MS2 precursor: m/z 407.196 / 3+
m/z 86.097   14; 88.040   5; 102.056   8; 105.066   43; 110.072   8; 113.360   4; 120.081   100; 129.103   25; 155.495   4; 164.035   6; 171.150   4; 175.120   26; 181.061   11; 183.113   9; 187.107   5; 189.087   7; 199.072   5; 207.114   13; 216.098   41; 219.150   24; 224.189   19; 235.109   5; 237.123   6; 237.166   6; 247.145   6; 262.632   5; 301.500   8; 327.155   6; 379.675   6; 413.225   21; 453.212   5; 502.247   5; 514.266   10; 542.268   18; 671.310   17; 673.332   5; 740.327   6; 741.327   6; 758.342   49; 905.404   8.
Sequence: SQVFSEETHR
Assignment confidence: 0.99
Formula: C51H78N16O19
Calculated mass: 1218.5629 Da
Share of listed intensity explained: 65%
Bond coverage: 7 of 9
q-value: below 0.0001
Source protein: DUF4287 domain-containing protein (OGH68_14180, A0ABY6I9V4)
Location: 2-11
Precursor neutral mass: 1218.566 Da
Labelled peaks: 102.06 [Imm-E], 110.07 [Imm-H], 120.08 [Imm-F], 175.12 [y1], 199.07 [b2-NH3], 207.11 [y3 2+], 216.10 [b2], 219.15 [int(VF-CO)], 235.11 [int(FS)], 247.15 [int(VF)], 262.63 [y4-H2O 2+], 327.16 [y5-H2O 2+], 379.68 [y6 2+], 413.23 [y3], 453.21 [y7 2+], 542.27 [y4], 671.31 [y5], 740.33 [y6-H2O], 758.34 [y6], 905.40 [y7]

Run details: The specimen is from Streptomyces peucetius subsp. caesius. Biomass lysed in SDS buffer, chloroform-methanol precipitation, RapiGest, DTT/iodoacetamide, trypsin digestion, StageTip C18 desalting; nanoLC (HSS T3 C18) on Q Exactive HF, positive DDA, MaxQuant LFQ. Enzymatic digestion was performed using trypsin. Which instrument and fragmentation? Q Exactive HF and HCD.